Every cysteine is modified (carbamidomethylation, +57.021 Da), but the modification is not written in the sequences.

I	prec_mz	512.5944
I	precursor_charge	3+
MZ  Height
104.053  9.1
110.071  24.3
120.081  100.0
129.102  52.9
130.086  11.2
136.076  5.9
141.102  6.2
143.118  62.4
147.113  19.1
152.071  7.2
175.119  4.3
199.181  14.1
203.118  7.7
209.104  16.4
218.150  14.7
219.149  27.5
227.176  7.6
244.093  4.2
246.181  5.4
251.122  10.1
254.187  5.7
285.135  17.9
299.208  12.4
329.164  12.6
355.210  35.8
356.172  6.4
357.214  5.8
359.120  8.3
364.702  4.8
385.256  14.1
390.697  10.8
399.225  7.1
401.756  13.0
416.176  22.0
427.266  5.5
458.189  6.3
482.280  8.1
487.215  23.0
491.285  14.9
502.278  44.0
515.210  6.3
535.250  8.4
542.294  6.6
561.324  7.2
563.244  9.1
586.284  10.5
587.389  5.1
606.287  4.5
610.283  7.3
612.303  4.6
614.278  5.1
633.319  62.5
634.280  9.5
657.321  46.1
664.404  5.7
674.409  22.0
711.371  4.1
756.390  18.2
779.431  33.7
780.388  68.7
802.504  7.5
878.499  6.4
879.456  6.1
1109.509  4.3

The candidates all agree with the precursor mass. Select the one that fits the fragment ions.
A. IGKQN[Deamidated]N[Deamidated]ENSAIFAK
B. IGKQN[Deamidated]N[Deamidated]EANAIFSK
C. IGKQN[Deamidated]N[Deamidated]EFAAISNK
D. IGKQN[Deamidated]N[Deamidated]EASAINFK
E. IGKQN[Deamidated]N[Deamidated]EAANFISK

A. b and y ions matched to peaks: 10 for A, 8 for B, 8 for C, 8 for D and 8 for E.

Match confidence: firm, 98%
Labelled peaks: 120.081 Imm-F, 129.102 y_1-H2O, 130.086 y_1-NH3, 141.102 b_3-H2O^2+, 143.118 a_2, 147.113 y_1, 218.150 y_2, 299.208 b_3, 329.164 b_6^2+, 359.120 int. QN[Deamidated]N[Deamidated], 427.266 b_4, 487.215 int. KQN[Deamidated]N[Deamidated], 542.294 b_5, 586.284 b_11^2+, 610.283 y_11-H2O^2+, 657.321 b_6, 879.456 y_8, 1109.509 y_10